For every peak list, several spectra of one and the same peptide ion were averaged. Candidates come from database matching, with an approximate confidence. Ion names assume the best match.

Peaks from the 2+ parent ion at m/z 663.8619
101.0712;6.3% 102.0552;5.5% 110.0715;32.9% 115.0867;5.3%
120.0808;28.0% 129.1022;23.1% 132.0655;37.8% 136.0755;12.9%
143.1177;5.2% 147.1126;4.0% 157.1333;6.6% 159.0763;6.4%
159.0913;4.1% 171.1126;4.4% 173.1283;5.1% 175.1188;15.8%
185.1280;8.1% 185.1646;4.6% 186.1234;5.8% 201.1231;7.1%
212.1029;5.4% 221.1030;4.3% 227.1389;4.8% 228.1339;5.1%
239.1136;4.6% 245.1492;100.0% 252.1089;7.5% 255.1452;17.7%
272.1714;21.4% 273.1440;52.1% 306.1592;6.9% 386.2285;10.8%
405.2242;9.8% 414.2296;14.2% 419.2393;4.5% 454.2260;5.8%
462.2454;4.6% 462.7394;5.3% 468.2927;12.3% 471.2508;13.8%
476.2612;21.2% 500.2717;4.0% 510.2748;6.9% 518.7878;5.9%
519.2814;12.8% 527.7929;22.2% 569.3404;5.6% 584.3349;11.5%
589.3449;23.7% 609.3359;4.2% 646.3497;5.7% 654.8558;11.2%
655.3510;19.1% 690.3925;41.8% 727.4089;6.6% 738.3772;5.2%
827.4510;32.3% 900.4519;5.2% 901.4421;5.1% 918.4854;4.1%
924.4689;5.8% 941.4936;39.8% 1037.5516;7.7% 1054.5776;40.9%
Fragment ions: y1 +R at 175.1188; y2 +P at 272.1714; y3 +F at 419.2393; y4 +G at 476.2612; y5 +L at 589.3449; y6 +T at 690.3925; y7 +H at 827.4510; y7++ at 414.2296; y8 +N at 941.4936; y8++ at 471.2508; y9 +L at 1054.5776; y9++ at 527.7929; y10++ +I at 584.3349; b2 +[+58.0055]-TI at 273.1440; b3 +L at 386.2285; b4 +N at 500.2717; b6 +HT at 738.3772; y2-NH3 at 255.1452; y7-H2O++ at 405.2242; y8-NH3 at 924.4689; y8-H2O++ at 462.2454; y8-NH3++ at 462.7394; y9-H2O++ at 518.7878; a1 at 132.0655; a2 at 245.1492; parent-H2O++ at 654.8558; parent-NH3++ at 655.3510; LG-CO internal at 143.1177; LG internal at 171.1126; HT-H2O internal at 221.1030; LN internal at 228.1339; HT internal at 239.1136; NH internal at 252.1089; imm H at 110.0715; imm F at 120.0808
Candidate: [+58.0055]-TILNHTLGFPR (80%) or [+58.0055]-TIINHTLGFPR (15%)

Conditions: This one is from Escherichia coli. The fragments were produced by HCD.